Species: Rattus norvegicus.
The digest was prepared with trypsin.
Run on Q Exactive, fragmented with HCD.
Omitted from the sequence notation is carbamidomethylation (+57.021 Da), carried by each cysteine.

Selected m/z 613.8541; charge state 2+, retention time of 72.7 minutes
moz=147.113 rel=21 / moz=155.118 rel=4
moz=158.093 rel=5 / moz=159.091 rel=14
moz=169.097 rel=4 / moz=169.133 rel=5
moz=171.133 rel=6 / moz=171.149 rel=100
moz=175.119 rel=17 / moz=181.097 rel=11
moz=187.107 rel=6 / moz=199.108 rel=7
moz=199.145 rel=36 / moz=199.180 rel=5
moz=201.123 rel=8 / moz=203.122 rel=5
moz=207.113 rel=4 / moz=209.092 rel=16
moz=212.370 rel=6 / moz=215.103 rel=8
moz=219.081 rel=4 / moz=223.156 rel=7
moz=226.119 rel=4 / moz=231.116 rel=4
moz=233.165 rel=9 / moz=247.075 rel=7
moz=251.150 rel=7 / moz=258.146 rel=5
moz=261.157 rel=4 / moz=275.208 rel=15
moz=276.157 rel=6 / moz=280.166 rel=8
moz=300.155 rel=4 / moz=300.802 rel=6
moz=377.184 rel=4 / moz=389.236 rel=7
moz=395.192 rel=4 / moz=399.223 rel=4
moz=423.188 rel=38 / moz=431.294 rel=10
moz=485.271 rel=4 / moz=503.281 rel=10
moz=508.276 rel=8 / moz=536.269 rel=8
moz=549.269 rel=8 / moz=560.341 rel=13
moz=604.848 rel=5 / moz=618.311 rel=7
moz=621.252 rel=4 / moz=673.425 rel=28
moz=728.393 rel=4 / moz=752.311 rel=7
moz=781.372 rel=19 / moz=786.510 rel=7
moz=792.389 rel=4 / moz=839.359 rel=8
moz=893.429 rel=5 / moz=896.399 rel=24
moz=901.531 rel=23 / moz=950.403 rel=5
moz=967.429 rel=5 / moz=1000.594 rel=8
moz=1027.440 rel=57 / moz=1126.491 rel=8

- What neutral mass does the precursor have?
  1225.694 Da; that is (m/z − 1.00728) times 2.

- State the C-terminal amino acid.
  K (lysine).

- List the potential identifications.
  EPVDIIEGVKK
Estimated probability: 0.99

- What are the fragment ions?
  147.113 (y1) | 199.108 (a2) | 209.092 (b2-H2O) | 275.208 (y2) | 300.155 (internal IEG) | 399.223 (internal IEGV) | 423.188 (b4-H2O) | 431.294 (y4) | 536.269 (b5-H2O) | 560.341 (y5) | 604.848 (precursor-H2O²⁺) | 673.425 (y6) | 786.510 (y7) | 901.531 (y8) | 1000.594 (y9)

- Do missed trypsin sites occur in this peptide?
  Missed after K10; count 1.